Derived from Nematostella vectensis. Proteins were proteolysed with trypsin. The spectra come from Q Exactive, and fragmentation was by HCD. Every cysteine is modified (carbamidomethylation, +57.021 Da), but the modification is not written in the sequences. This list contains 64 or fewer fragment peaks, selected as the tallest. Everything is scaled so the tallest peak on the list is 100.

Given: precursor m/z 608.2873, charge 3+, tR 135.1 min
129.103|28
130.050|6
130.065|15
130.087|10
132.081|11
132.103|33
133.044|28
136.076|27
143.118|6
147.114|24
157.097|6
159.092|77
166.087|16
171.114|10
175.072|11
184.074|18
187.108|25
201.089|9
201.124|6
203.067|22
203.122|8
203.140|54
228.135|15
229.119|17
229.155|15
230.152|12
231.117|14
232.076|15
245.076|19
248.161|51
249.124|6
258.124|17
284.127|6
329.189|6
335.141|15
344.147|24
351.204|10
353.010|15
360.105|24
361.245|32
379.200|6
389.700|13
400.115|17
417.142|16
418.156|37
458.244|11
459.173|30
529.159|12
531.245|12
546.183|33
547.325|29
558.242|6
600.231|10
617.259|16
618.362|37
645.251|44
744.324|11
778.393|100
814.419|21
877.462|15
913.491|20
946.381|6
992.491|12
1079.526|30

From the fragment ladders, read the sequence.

Charge 3+ and m/z 608.2873 put the neutral mass of the precursor at 1821.840 Da.

y ions, from the C-terminus, starting at water plus a proton (19.018):
y1 147.114: +128.096 = K
y2 248.161: +101.047 = T
y3 361.245: +113.084 = L/I
y4 547.325: +186.080 = W
y5 618.362: +71.037 = A
y6 778.393: +160.031 = C(+57.02)
y7 877.462: +99.069 = V
y8 992.491: +115.029 = D
y9 1079.526: +87.035 = S
Going from the last y ion to the whole peptide (MH+): 743.32 = a gap, not read here

Reading from the N-terminal end, the b series starts at a proton (1.007):
b 417.142: +416.135 = a gap, not read here
b 546.183: +129.041 = E
b 645.251: +99.068 = V
b 744.324: +99.073 = V
b 946.381: +202.057 = a gap that could be D + S

Reading, N- to C-terminus: <416.135>EVVSDVCAWLTK (unresolved stretches are given as masses). L = Leu or Ile.

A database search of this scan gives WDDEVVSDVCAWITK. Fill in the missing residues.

Gap 416.135 -> WDD (416.133)
The peptide's calculated mass is 1821.824 Da.

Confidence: 99%
Interpreted peaks:
- y1-H2O, 129.103
- y1-NH3, 130.087
- Imm-C(cam), 133.044
- y1, 147.114
- Imm-W, 159.092
- internal-SD-CO, 175.072
- internal-VS, 187.108
- internal-EV-CO, 201.124
- internal-SD, 203.067
- internal-EV, 229.119
- y2-H2O, 230.152
- internal-CA, 232.076
- internal-DE, 245.076
- y2, 248.161
- internal-AW, 258.124
- internal-DEV, 344.147
- internal-DDE, 360.105
- y3, 361.245
- y6²⁺, 389.700
- b3, 417.142
- internal-CAW, 418.156
- internal-DDEV, 459.173
- b4, 546.183
- y4, 547.325
- a5, 617.259
- y5, 618.362
- b5, 645.251
- b6, 744.324
- y6, 778.393
- y7, 877.462
- b8, 946.381
- y8, 992.491
- y9, 1079.526